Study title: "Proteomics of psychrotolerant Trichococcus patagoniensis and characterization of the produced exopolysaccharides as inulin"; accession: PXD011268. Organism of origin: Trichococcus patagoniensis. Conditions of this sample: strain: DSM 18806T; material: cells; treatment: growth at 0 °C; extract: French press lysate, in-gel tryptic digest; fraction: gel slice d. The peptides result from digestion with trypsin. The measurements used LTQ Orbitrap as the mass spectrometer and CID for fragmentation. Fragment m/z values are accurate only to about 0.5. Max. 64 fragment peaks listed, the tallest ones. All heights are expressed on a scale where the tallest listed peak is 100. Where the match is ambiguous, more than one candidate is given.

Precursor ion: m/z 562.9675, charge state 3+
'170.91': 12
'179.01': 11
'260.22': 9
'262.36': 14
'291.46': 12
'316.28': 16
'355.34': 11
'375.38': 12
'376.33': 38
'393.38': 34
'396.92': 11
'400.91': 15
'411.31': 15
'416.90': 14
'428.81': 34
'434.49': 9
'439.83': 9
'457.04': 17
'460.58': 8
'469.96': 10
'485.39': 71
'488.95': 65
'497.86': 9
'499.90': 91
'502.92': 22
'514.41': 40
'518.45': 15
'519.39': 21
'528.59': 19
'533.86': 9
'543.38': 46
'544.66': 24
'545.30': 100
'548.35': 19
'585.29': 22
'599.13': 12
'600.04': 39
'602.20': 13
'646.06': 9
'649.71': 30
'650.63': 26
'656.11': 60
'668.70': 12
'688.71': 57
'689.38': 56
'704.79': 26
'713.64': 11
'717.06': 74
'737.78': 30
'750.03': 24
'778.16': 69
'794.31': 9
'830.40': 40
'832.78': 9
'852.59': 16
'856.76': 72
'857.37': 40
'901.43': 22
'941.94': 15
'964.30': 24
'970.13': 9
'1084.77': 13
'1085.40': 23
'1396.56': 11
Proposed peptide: M(+15.99)IEIWPAIDLIDNK, probability 99%
Theoretical neutral mass: 1685.8698 Da
Precursor mass error: +6.4 ppm
Intensity explained: 40%
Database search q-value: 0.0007
Measured neutral mass: 1685.881 Da
Stretches of unproven order: M1-E3, I4-W5, D12-K14
Peak identities: 376.33 [y3] | 488.95 [y4] | 499.90 [y9(2+)] | 543.38 [b9(2+)] | 585.29 [y5-17] | 600.04 [b10(2+)] | 602.20 [y5] | 649.71 [y11(2+)] | 656.11 [b11(2+)] | 689.38 [b5] | 704.79 [b12-18(2+) or y12-18(2+)] | 713.64 [y12(2+) or b12(2+)] | 717.06 [y6] | 830.40 [y7] | 857.37 [b7] | 901.43 [y8] | 1085.40 [b9]